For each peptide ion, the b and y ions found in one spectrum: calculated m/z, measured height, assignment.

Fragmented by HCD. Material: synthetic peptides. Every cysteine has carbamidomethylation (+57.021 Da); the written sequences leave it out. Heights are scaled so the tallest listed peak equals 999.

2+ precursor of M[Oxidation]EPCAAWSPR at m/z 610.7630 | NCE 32
<pre>
175.119:43 [y1]
272.172:76 [y2]
277.085:116 [b2]
359.204:128 [y3]
374.138:13 [b3]
424.198:24 [y7^2]
472.724:427 [y8^2]
534.169:3 [b4]
545.283:149 [y4]
605.206:9 [b5]
616.320:200 [y5]
676.243:8 [b6]
687.357:296 [y6]
847.388:235 [y7]
944.441:999 [y8]
1073.483:31 [y9]
</pre>

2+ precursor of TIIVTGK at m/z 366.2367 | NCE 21
<pre>
147.113:17 [y1]
204.134:35 [y2]
215.139:240 [b2]
259.171:19 [y5^2]
305.182:144 [y3]
315.713:19 [y6^2]
328.223:22 [b3]
404.250:143 [y4]
427.292:2 [b4]
517.334:999 [y5]
630.419:39 [y6]
</pre>

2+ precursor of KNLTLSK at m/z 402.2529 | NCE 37
<pre>
147.113:530 [y1]
234.145:999 [y2]
243.145:111 [b2]
347.229:375 [y3]
356.229:122 [b3]
448.277:378 [y4]
457.277:113 [b4]
561.361:207 [y5]
570.361:65 [b5]
657.393:33 [b6]
675.404:320 [y6]
</pre>

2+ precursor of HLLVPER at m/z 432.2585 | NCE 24
<pre>
175.119:111 [y1]
250.645:3 [y4^2]
251.150:813 [b2]
280.681:2 [b5^2]
304.162:3 [y2]
363.729:4 [y6^2]
364.234:90 [b3]
401.214:160 [y3]
463.303:88 [b4]
500.283:191 [y4]
560.355:2 [b5]
613.367:999 [y5]
689.398:23 [b6]
726.451:346 [y6]
</pre>

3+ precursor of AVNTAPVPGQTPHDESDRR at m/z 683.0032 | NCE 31
<pre>
171.113:88 [b2]
175.119:94 [y1]
285.156:53 [b3]
331.220:99 [y2]
386.203:42 [b4]
457.241:46 [b5]
506.234:19 [y8^2]
662.322:65 [y5]
697.824:463 [y12^2]
747.358:44 [y13^2]
795.885:999 [y14^2]
831.403:156 [y15^2]
881.927:71 [y16^2]
1011.460:28 [y8]
</pre>

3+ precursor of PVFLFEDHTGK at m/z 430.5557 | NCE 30
<pre>
147.113:418 [y1]
197.128:500 [b2]
305.182:168 [y3]
344.197:239 [b3]
417.193:129 [y7^2]
457.281:197 [b4]
473.735:321 [y8^2]
547.269:166 [y9^2]
557.268:178 [y5]
686.310:384 [y6]
833.379:999 [y7]
946.463:322 [y8]
</pre>

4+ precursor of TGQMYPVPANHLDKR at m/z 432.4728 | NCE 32
<pre>
159.076:68 [b2]
175.119:300 [y1]
266.166:9 [y4^2]
287.135:372 [b3]
303.214:787 [y2]
317.510:96 [y8^3]
334.696:90 [y5^2]
391.717:117 [y6^2]
418.175:180 [b4]
418.241:90 [y3]
427.236:157 [y7^2]
475.762:999 [y8^2]
525.296:38 [y9^2]
531.325:147 [y4]
573.823:22 [y10^2]
581.239:231 [b5]
668.384:111 [y5]
678.292:99 [b6]
782.427:132 [y6]
853.464:103 [y7]
950.517:94 [y8]
</pre>

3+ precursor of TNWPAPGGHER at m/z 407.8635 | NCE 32
<pre>
175.119:129 [y1]
216.098:334 [b2]
221.114:21 [y3^2]
249.625:19 [y4^2]
278.135:47 [y5^2]
304.162:49 [y2]
326.662:999 [y6^2]
362.180:98 [y7^2]
402.177:30 [b3]
410.707:70 [y8^2]
441.220:30 [y3]
498.242:73 [y4]
555.263:363 [y5]
652.316:947 [y6]
723.353:208 [y7]
724.341:74 [b7]
820.406:170 [y8]
</pre>

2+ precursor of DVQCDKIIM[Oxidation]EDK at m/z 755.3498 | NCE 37
<pre>
147.113:567 [y1]
215.103:694 [b2]
262.140:999 [y2]
343.161:439 [b3]
391.182:287 [y3]
446.744:20 [y7^2]
503.192:137 [b4]
538.218:534 [y4]
584.273:98 [y9^2]
618.219:111 [b5]
648.302:84 [y10^2]
651.302:469 [y5]
697.836:37 [y11^2]
746.314:106 [b6]
764.386:213 [y6]
859.398:334 [b7]
892.481:129 [y7]
972.482:122 [b8]
1007.508:141 [y8]
1119.517:31 [b9]
1167.538:171 [y9]
</pre>

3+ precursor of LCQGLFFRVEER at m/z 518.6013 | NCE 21
<pre>
175.119:12 [y1]
274.122:230 [b2]
304.162:25 [y2]
344.690:3 [y5^2]
402.181:26 [b3]
418.225:15 [y6^2]
459.202:5 [b4]
491.759:43 [y7^2]
511.766:2 [b8^2]
532.273:3 [y4]
548.301:17 [y8^2]
572.286:7 [b5]
576.812:265 [y9^2]
625.821:14 [b10^2]
640.841:999 [y10^2]
688.374:2 [y5]
690.342:3 [b11^2]
720.856:337 [y11^2]
</pre>

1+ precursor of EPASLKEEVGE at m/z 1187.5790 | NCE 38
<pre>
148.060:148 [y1]
205.082:355 [y2]
227.103:446 [b2]
298.140:413 [b3]
304.150:134 [y3]
385.172:999 [b4]
498.256:412 [b5]
626.351:440 [b6]
690.330:603 [y6]
755.393:721 [b7]
884.436:441 [b8]
</pre>

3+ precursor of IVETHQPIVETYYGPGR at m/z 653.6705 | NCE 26
<pre>
165.100:10 [y3^2]
175.119:27 [y1]
213.160:213 [b2]
232.140:7 [y2]
275.143:39 [y5^2]
329.193:135 [y3]
342.202:29 [b3]
354.687:94 [b6^2]
356.674:41 [y6^2]
386.215:696 [y4]
403.214:120 [b7^2]
407.198:25 [y7^2]
443.250:12 [b4]
459.756:169 [b8^2]
471.719:10 [y8^2]
509.290:98 [b9^2]
521.254:8 [y9^2]
549.278:999 [y5]
573.811:85 [b10^2]
580.309:28 [b5]
624.335:104 [b11^2]
626.322:36 [y11^2]
690.351:11 [y12^2]
705.867:12 [b12^2]
708.367:316 [b6]
712.341:395 [y6]
758.881:26 [y13^2]
787.398:14 [b13^2]
805.420:114 [b7]
809.405:42 [y14^2]
813.389:413 [y7]
864.436:12 [b15^2]
873.926:198 [y15^2]
918.504:302 [b8]
923.460:82 [y16^2]
942.432:361 [y8]
1017.573:161 [b9]
1041.500:276 [y9]
1146.615:116 [b10]
1154.584:7 [y10]
1247.663:59 [b11]
1251.637:105 [y11]
1379.695:11 [y12]
1410.726:29 [b12]
</pre>

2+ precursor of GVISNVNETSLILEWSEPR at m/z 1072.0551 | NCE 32
<pre>
157.097:90 [b2]
175.119:144 [y1]
270.181:143 [b3]
272.172:999 [y2]
357.213:99 [b4]
401.214:134 [y3]
471.256:91 [b5]
488.246:300 [y4]
570.325:165 [b6]
674.326:622 [y5]
803.368:393 [y6]
813.410:103 [b8]
916.452:748 [y7]
1029.536:653 [y8]
1142.620:392 [y9]
1229.652:473 [y10]
1330.700:613 [y11]
1459.743:294 [y12]
1573.786:829 [y13]
1672.854:204 [y14]
1786.897:158 [y15]
1873.929:96 [y16]
</pre>

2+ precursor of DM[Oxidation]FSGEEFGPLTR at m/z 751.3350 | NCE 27
<pre>
175.119:80 [y1]
263.070:999 [b2]
276.167:112 [y2]
389.251:16 [y3]
410.138:324 [b3]
486.303:233 [y4]
497.170:165 [b4]
543.325:568 [y5]
546.770:8 [y10^2]
554.192:33 [b5]
620.304:83 [y11^2]
683.234:80 [b6]
690.393:452 [y6]
693.822:21 [y12^2]
812.277:73 [b7]
819.436:401 [y7]
948.479:165 [y8]
959.345:42 [b8]
1005.500:682 [y9]
1016.367:25 [b9]
1092.532:747 [y10]
1226.503:11 [b11]
1239.600:708 [y11]
1327.551:4 [b12]
</pre>